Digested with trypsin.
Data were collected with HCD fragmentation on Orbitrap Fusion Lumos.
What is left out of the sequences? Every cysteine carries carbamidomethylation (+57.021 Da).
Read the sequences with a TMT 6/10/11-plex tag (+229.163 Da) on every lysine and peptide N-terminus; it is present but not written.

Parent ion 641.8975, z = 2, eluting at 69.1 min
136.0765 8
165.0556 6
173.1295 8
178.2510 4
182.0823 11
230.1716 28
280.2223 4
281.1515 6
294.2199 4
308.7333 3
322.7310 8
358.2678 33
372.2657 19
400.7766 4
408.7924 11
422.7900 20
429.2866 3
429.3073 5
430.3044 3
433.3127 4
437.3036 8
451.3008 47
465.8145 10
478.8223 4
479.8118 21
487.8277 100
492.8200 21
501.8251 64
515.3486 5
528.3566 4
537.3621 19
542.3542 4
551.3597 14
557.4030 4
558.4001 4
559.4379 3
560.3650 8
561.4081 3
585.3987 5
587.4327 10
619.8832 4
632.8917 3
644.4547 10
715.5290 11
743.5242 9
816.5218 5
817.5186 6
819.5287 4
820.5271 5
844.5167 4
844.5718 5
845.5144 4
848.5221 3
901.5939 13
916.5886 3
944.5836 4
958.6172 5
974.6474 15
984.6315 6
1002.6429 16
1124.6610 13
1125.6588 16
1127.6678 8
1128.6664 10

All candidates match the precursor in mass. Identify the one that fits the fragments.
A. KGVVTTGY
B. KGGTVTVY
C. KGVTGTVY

KGVTGTVY, option C.

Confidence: 99%
Peak annotations:
- 136.0765: immonium Y
- 182.0823: y1
- 230.1716: intact tag
- 281.1515: y2
- 422.7900: b4²⁺
- 451.3008: b5²⁺
- 492.8200: b6-H2O²⁺
- 501.8251: b6²⁺
- 542.3542: b7-H2O²⁺
- 551.3597: b7²⁺
- 559.4379: a1
- 587.4327: b1
- 632.8917: prec-H2O²⁺
- 644.4547: b2
- 715.5290: a3
- 743.5242: b3
- 844.5718: b4
- 901.5939: b5
- 974.6474: a6
- 984.6315: b6-H2O
- 1002.6429: b6